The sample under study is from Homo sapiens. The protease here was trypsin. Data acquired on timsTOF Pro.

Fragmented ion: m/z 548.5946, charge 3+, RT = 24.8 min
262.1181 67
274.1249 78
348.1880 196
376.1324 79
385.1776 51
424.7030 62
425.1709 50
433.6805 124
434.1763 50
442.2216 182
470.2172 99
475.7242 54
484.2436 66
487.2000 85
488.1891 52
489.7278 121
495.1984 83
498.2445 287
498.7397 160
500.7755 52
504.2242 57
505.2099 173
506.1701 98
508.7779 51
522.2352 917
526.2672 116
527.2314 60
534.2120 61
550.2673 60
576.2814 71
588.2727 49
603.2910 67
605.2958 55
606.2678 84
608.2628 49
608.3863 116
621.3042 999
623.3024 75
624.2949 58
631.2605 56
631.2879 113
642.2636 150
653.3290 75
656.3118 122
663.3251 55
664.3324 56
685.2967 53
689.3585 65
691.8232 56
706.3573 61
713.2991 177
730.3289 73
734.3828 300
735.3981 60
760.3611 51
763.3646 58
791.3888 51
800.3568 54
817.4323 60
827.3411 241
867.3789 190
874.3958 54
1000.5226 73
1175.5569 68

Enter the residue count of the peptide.
15 residues.

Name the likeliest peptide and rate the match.
FNAHGDANT(-18.01)IVC(+71.04)NSK (90%)

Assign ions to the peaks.
b2 262.1181, y3 348.1880, a4 442.2216, b4 470.2172, y4-18 504.2242, y4-17 505.2099, y4 522.2352, b5 527.2314, y10-18^2 550.2673, y5-18 603.2910, y5 621.3042, b6 642.2636, y12^2 656.3118, y13^2 691.8232, b7 713.2991, y6 734.3828, y7 817.4323, b8 827.3411

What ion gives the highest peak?
The ion observed at m/z 621.3042 is y5. It represents the last 5 residues (VCNSK), charge 1+.

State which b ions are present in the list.
b2, b4, b5, b6, b7 and b8.